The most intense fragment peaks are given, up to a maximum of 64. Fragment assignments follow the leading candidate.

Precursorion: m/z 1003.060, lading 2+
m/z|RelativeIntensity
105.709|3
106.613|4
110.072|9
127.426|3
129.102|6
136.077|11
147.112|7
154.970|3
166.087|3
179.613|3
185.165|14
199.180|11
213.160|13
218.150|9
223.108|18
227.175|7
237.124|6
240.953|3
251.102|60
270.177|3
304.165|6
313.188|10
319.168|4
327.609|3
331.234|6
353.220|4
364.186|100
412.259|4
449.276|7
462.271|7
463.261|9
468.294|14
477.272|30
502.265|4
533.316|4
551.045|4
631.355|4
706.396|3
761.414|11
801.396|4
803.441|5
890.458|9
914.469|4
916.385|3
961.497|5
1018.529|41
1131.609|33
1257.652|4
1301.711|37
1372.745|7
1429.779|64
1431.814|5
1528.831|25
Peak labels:
110.072	imm(H)
129.102	y(1)-H2O
136.077	imm(Y)
147.112	y(1)
185.165	internal IV-CO
199.180	internal II-CO
213.160	internal IV
218.150	y(2)
223.108	a(2)
227.175	internal II
251.102	b(2)
331.234	y(3)
364.186	b(3)
449.276	a(4)
468.294	y(4)
477.272	b(4)
631.355	y(5)
706.396	y(15)-H2O^2+
761.414	b(8)
803.441	y(7)
890.458	y(8)
961.497	y(9)
1018.529	y(10)
1131.609	y(11)
1301.711	y(13)
1372.745	y(14)
1429.779	y(15)
1528.831	y(16)
Shortlist:
1) SYIIVGAGILGASTAYHLAK, secure
Modified residues: none; Theoretical neutral mass: 2004.1044 Da; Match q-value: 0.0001; Order taken from the database: S1-Y2, T14-A15

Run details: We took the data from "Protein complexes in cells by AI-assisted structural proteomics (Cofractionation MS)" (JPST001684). Biological source: Bacillus subtilis subsp. subtilis str. 168. Recorded for this sample: strain: 168. Protease for the digest: trypsin. Mass spectrometer: Q Exactive.